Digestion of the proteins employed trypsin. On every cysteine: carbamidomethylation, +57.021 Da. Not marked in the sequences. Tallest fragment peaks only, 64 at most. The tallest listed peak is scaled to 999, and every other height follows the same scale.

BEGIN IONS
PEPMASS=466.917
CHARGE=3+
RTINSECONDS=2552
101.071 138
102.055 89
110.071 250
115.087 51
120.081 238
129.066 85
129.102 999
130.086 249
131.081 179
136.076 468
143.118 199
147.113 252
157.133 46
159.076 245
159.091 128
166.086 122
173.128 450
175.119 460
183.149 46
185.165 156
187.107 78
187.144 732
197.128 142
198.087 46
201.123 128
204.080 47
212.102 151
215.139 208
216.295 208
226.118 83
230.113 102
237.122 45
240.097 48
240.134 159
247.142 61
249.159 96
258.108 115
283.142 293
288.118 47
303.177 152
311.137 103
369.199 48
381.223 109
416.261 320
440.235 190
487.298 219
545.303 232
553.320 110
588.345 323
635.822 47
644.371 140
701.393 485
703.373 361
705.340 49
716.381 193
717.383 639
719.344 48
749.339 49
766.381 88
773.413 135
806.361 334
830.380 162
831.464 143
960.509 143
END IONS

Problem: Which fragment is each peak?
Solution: y1+ +R = 175.12, y2+ +Q = 303.18, y3+ +L = 416.26, y4+ +A = 487.30, y5+ +T = 588.35, y6+ +D = 703.37, y7+ +K = 831.46, y8+ +E = 960.51, y10++ +YF = 635.82, internal DTA = 288.12, imm. Q = 101.07, imm. E = 102.06, imm. F = 120.08, imm. Y = 136.08

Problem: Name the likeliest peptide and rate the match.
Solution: KYFEKDTALQR - confident

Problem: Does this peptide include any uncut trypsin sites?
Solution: Yes, 2: after K1 and K5.